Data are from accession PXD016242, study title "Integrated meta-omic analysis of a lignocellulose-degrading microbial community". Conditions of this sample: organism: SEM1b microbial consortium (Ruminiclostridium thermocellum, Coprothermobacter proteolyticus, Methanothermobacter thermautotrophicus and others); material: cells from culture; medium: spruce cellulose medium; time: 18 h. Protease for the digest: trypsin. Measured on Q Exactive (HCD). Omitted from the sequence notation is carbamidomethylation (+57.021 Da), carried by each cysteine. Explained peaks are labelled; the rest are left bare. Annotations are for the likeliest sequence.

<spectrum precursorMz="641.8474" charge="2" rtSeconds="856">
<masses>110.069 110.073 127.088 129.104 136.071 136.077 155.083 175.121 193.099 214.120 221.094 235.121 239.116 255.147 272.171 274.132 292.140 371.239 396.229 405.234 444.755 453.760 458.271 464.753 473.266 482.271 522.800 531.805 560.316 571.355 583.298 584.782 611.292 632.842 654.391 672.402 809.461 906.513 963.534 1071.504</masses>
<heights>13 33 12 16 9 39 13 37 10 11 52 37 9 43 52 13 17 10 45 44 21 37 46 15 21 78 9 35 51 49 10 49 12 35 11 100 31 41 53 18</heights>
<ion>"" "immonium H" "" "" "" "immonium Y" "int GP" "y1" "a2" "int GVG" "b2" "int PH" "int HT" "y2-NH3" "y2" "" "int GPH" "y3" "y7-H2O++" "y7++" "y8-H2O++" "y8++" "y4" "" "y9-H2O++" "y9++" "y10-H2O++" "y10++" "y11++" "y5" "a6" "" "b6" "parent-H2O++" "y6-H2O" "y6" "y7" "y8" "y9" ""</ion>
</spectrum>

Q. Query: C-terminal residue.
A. Arginine, i.e. R.

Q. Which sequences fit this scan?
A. YGVGPHTISVPR - 99%

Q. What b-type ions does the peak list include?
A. b2 and b6.